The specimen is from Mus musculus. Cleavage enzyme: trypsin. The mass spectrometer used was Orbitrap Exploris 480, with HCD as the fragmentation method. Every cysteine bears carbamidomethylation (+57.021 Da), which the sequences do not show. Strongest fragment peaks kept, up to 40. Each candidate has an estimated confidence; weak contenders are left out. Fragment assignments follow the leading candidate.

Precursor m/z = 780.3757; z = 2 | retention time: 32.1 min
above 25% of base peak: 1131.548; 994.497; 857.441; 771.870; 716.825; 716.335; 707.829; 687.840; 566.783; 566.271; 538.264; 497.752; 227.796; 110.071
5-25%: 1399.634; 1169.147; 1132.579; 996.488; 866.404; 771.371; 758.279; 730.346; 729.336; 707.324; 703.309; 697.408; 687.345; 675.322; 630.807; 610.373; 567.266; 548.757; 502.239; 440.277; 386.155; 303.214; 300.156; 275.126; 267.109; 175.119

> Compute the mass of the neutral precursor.
From (m/z − 1.00728) × 2 we get 1558.737 Da.

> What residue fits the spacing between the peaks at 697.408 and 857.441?
Taking the difference yields 160.033, in agreement with cysteine (C) with carbamidomethylation, residue mass 160.031.

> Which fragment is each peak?
y_2 +RK	303.214
y_3 +H	440.277
y_5 +GL	610.373
y_6 +S	697.408
y_7 +C	857.441
y_8 +H	994.497
y_8^2	497.752
y_9 +H	1131.548
y_10^2 +E	630.807
y_11^2 +I	687.345
b_3 +GEI	300.156
b_6 +EHH	703.309
b_12^2	707.324
a_6	675.322
parent-18^2	771.371
parent-17^2	771.870
internal-EH	267.109
internal-HH	275.126
Imm-H	110.071
b_12^2 13C	707.829

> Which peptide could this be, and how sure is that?
1) GEIEHHCSGLHRK: 99%

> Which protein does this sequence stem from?
Golgi apparatus protein 1 (Glg1, Q61543), residues 442 to 454.

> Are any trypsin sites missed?
The sequence shows 1: after R12.

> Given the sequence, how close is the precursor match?
Referenced to the computed m/z of 780.3784, the error is -3.5 ppm.